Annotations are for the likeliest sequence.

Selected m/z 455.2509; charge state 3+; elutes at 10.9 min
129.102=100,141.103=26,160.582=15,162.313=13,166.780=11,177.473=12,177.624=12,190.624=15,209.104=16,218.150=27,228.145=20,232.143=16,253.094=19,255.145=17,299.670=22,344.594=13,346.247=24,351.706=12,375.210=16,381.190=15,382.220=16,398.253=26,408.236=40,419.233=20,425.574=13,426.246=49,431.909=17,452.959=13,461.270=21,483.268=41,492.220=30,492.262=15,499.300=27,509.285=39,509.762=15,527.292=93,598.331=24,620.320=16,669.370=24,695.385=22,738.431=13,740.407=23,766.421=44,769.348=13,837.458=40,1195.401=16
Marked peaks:
218.150,y2 +KA
346.247,y3 +K
461.270,y4 +D
598.331,y5 +H
299.670,y5^2
669.370,y6 +A
740.407,y7 +A
837.458,y8 +P
419.233,y8^2
228.145,b2 +RA
426.246,b4 +PT
527.292,b5 +T
695.385,b7 +PA
766.421,b8 +A
509.762,b10^2 +HD
408.236,b4-H2O
509.285,b5-H2O
255.145,b5-H2O^2
398.253,a4
499.300,a5
738.431,a8
209.104,int AH
253.094,int HD
381.190,int HDK
492.220,int PAAHD
620.320,int PAAHDK
Top hit: RAPTTPAAHDKKA (99%)
Modifications: none; Calculated mass: 1362.7368 Da; Precursor error: -4.3 ppm; Cleavages seen: 9 of 12; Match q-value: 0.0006; Protein match: 40S ribosomal protein S10 (LOC113508227, A0A7E5X3M5); Organism: Trichoplusia ni; Measured neutral mass: 1362.731 Da

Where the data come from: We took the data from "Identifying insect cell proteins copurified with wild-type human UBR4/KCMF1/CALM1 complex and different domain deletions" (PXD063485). This one is from Trichoplusia ni. Conditions of this sample: strain: High Five cells; material: purified recombinant human UBR4/KCMF1/CALM1 complex with copurified insect proteins; extract: HisTrap affinity and size-exclusion purification. Enzyme: Asp-N. Setup: Orbitrap Exploris 480, HCD.